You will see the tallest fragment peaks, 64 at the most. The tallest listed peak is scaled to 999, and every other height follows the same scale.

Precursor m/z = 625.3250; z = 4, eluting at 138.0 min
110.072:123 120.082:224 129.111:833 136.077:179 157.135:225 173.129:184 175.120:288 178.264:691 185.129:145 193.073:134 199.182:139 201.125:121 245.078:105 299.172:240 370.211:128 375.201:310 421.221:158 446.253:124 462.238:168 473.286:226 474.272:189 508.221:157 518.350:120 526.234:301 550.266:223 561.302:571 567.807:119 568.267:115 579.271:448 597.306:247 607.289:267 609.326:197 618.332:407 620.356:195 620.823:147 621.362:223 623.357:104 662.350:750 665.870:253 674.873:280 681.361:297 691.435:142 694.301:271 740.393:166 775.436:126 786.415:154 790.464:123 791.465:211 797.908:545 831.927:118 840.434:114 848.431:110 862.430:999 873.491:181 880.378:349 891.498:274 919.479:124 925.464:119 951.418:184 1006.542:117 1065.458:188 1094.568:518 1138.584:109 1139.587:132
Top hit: RGLGVAEVSHQTIMDELTSVAER
Estimated confidence: almost certain, 99%
Mods: none | Elemental formula: C104H176N32O37S | Calculated monoisotopic mass: 2497.2595 Da | Mass error: +4.6 ppm | Cleavages seen: 12 of 22 | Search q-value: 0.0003 | Taxon: Rhizobium etli | Observed mass: 2497.271 Da | Order taken from the database: R1-H10, A21-E22
Marked peaks:
862.430: b16++
662.350: y6
561.302: y5
797.908: b15++
618.332: b12++
375.201: y3
175.120: y1
674.873: b13++
665.870: b13-H2O++
609.326: b12-H2O++
474.272: y4
740.393: b14++
620.823: precursor-H2O++++
775.436: y7
110.072: H immonium
567.807: b11++
1006.542: b10
245.078: internal-DE

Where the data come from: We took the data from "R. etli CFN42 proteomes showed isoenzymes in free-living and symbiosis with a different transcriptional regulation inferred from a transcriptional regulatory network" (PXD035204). The sample under study is from Rhizobium etli CFN 42. Recorded for this sample: strain: CFN42; material: bacteroids from root nodules; setting: symbiosis with Phaseolus vulgaris; time: 18 days post-inoculation. Enzymatic digestion was performed using trypsin. Fragmentation by HCD; spectra measured on LTQ.